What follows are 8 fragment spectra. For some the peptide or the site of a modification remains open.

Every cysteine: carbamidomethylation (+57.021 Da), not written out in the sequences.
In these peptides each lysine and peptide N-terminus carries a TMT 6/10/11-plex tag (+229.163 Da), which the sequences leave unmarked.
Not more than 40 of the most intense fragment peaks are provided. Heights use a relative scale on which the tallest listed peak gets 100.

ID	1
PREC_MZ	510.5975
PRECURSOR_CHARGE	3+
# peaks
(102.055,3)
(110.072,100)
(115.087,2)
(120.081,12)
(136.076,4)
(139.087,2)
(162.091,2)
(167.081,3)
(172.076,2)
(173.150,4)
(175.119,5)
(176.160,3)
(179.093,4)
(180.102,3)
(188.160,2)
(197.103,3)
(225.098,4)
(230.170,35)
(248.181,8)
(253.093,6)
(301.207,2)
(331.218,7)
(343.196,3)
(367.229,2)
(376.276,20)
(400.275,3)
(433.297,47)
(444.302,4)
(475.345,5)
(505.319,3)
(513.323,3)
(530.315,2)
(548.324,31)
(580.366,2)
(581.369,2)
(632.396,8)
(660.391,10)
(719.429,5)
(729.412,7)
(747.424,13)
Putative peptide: TLS(ph)FSHDGK [75%] or TLSFS(ph)HDGK [25%]
Protein: THO complex subunit 3 (THOC3, Q96J01)
Species: Homo sapiens
Measured neutral mass: 1528.771 Da
Annotated peaks (best match): 110.072 is imm(H), 433.297 is y2, 230.170 is whole tag, 548.324 is y3, 376.276 is y1, 747.424 is b5-H3PO4, 120.081 is imm(F), 660.391 is b4-H3PO4, 331.218 is b1, 253.093 is HD internal, 444.302 is b2, 225.098 is SH internal, 513.323 is b3-H3PO4, 197.103 is SH-CO internal, 343.196 is y4++, 530.315 is y3-H2O

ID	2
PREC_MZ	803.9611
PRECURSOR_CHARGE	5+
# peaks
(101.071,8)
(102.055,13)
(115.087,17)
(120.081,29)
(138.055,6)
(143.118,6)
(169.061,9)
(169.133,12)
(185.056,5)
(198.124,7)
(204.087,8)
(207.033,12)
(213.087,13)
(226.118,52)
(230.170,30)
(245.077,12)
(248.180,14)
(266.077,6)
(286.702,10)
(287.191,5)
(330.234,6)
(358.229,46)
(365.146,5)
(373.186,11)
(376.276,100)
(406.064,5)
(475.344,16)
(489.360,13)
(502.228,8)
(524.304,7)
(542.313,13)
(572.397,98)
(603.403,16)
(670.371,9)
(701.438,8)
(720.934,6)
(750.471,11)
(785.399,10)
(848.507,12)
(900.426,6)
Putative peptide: not identified
Measured neutral mass: 4014.769 Da

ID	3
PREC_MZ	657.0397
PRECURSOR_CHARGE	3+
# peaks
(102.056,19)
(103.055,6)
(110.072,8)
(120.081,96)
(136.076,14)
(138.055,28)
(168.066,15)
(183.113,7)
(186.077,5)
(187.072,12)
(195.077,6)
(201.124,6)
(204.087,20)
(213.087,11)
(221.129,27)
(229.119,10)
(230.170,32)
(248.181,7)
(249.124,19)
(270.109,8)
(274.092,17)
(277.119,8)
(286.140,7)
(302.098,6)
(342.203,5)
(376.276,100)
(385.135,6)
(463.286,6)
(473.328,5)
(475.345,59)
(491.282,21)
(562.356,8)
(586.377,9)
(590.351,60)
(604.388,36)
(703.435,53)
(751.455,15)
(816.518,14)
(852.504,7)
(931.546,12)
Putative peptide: no confident match
Measured neutral mass: 1968.097 Da

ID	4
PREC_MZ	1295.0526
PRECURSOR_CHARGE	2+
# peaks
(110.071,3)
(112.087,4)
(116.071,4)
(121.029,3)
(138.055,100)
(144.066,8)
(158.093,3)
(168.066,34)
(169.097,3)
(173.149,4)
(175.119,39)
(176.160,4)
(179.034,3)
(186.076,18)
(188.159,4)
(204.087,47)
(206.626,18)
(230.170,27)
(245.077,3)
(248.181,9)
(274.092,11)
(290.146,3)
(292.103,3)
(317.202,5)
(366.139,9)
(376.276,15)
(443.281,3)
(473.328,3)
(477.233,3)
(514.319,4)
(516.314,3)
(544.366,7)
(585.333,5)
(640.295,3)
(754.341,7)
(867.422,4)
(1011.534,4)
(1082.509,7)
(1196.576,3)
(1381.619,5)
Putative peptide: unknown
Measured neutral mass: 2588.091 Da

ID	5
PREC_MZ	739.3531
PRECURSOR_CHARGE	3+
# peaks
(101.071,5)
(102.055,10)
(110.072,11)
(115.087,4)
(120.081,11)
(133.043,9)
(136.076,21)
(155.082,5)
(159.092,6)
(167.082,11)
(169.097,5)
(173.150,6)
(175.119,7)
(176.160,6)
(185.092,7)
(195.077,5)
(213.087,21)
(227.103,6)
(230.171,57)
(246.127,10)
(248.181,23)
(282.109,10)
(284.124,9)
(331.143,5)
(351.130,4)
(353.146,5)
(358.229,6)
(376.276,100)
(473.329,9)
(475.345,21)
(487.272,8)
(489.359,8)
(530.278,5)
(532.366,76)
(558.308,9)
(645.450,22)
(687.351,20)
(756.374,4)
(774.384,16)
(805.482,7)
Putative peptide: no peptide assigned
Measured neutral mass: 2215.037 Da

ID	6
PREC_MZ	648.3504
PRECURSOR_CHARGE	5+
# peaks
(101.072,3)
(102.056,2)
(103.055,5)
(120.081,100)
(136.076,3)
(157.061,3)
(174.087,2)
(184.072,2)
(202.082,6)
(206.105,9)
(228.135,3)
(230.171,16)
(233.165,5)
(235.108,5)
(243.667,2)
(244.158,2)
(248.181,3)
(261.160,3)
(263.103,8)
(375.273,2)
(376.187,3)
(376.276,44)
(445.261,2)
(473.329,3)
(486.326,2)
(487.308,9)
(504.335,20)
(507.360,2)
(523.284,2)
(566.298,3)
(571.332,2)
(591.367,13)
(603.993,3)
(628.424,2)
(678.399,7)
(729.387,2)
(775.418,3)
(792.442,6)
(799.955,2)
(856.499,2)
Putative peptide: KKS(ph)EPDDELLFDFLNSSQK at M+1 [99%]
Modifications: phosphorylation on S3
Explained intensity: 88%
Protein: Golgin subfamily A member 5 (GOLGA5, Q8TBA6)
Species: Homo sapiens
Measured neutral mass: 3236.716 Da (M+1 peak)
Annotated peaks: 120.081 is imm(F), 376.276 is y1, 504.335 is y2, 230.171 is whole tag, 591.367 is y3, 487.308 is y2-NH3, 263.103 is FD internal, 678.399 is y4, 792.442 is y5, 202.082 is NS internal, 233.165 is LF-CO internal, 235.108 is FD-CO internal, 775.418 is y5-NH3, 228.135 is LN internal, 376.187 is LFD internal, 101.072 is imm(Q), 261.160 is LF internal, 566.298 is b8+++, 603.993 is b9+++, 174.087 is NS-CO internal, 184.072 is NS-H2O internal, 102.056 is imm(E), 486.326 is y2-H2O, 507.360 is b3-H3PO4++, 856.499 is b9-H3PO4++, 799.955 is b8-H3PO4++, 523.284 is b7+++, 244.158 is y2-NH3++

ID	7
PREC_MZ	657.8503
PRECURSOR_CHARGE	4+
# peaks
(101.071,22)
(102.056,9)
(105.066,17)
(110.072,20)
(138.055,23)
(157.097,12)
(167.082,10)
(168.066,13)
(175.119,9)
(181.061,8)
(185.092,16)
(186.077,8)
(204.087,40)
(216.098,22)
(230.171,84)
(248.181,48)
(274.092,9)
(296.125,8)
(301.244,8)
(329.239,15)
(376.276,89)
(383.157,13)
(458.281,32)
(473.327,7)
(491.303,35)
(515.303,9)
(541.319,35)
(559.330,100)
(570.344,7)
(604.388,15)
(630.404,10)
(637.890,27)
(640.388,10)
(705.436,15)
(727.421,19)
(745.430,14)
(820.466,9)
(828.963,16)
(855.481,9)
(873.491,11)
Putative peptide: not identified
Measured neutral mass: 2627.372 Da

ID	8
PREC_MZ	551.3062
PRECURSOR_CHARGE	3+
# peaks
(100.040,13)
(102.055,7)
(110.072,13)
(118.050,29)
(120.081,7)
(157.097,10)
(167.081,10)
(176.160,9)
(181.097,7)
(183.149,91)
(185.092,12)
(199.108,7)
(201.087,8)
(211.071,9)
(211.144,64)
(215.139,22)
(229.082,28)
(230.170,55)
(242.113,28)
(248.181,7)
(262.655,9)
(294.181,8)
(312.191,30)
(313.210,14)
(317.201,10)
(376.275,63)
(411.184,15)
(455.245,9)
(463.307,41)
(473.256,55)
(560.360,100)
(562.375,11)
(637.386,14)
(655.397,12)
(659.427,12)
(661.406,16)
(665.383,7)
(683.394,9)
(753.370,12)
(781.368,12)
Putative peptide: SSS(ph)PIPLTPSK [80%] or SS(ph)SPIPLTPSK [20%]
Protein: MSL complex subunit 3 (MSL3, Q8N5Y2)
Species: Homo sapiens
Measured neutral mass: 1650.897 Da
Annotated peaks (best match): 560.360 is y3, 376.275 is y1, 473.256 is b3-H3PO4, 230.170 is whole tag, 463.307 is y2, 312.191 is PLT internal, 661.406 is y4, 781.368 is b5, 753.370 is a5, 317.201 is b1, 683.394 is b5-H3PO4, 294.181 is PLT-H2O internal

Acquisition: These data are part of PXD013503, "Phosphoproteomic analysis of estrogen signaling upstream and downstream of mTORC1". Taxonomy: Homo sapiens. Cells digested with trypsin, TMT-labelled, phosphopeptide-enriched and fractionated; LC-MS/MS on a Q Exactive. These spectra were measured on Q Exactive.